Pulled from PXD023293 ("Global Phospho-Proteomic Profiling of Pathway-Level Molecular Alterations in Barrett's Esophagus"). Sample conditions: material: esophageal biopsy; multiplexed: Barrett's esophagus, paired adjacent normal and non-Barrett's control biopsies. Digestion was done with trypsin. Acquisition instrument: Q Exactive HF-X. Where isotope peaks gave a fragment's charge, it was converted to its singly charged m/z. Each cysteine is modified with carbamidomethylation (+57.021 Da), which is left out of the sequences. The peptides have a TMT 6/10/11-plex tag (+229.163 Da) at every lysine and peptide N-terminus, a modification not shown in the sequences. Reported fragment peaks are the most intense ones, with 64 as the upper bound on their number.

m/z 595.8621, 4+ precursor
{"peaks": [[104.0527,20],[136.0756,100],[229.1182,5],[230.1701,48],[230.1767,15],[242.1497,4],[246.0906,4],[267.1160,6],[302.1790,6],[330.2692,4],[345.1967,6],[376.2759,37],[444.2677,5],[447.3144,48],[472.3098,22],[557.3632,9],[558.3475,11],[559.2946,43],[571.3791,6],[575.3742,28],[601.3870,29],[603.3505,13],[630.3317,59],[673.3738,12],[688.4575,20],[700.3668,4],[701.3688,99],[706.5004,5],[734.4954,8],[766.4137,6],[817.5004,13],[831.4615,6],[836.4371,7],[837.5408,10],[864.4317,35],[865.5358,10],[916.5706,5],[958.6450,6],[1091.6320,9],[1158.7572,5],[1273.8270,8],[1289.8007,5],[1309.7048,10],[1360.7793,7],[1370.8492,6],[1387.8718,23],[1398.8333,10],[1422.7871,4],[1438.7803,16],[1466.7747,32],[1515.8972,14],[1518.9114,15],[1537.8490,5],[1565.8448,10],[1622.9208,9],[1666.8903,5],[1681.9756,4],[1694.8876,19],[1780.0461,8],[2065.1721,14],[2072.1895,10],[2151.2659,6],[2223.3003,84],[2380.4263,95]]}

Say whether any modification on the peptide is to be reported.
The answer is no.

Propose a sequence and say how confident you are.
FKMPEMSIKPQK
Conf.: 99%

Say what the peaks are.
2380.43 → parent
230.17 → whole tag
376.28 → y1
601.39 → y3
104.05 → M immonium
1515.90 → y9
1309.70 → b7
865.54 → b3
837.54 → a3
1091.63 → b5
1780.05 → b9
734.50 → b2
958.65 → y4
1289.80 → y7
1158.76 → y6
706.50 → a2
1422.79 → b8

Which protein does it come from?
Neuroblast differentiation-associated protein AHNAK (AHNAK, Q09666), residues 1439 to 1450.